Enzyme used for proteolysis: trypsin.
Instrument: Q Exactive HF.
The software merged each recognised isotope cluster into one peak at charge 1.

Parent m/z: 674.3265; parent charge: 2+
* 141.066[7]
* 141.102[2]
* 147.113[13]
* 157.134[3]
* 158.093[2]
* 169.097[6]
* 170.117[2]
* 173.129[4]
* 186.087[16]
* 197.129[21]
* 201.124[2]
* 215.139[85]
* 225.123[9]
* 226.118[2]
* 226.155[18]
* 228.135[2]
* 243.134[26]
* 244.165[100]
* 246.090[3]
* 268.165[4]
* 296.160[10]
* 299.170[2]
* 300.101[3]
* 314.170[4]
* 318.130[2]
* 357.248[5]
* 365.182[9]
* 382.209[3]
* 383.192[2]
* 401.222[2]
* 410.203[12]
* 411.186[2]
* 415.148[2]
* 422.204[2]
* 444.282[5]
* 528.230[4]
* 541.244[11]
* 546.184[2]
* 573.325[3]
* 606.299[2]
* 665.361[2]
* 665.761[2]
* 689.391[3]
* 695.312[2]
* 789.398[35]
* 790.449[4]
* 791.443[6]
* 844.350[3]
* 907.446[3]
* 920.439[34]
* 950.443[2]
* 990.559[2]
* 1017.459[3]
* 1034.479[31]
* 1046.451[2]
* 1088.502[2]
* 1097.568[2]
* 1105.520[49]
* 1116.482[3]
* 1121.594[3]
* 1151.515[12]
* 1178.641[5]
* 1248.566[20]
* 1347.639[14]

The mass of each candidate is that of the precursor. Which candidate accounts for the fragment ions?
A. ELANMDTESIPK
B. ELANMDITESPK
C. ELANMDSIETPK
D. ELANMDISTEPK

Option: A; peptide: ELANMDTESIPK. Matched b and y ions by option: 11 for A, 9 for B, 8 for C and 8 for D.

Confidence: 99%
Assigned peaks: 147.11 -> y1; 158.09 -> internal-AN-CO; 173.13 -> internal-SI-CO; 186.09 -> internal-AN; 201.12 -> internal-SI; 215.14 -> a2; 225.12 -> b2-H2O; 226.16 -> y2-H2O; 243.13 -> b2; 244.17 -> y2; 246.09 -> internal-NM; 296.16 -> b3-H2O; 299.17 -> internal-LAN; 314.17 -> b3; 318.13 -> internal-TES; 357.25 -> y3; 410.20 -> b4-H2O; 411.19 -> b4-NH3; 444.28 -> y4; 541.24 -> b5-H2O; 573.33 -> y5; 789.40 -> y7; 920.44 -> y8; 1017.46 -> y9-NH3; 1034.48 -> y9; 1088.50 -> y10-NH3; 1105.52 -> y10; 1347.64 -> precursor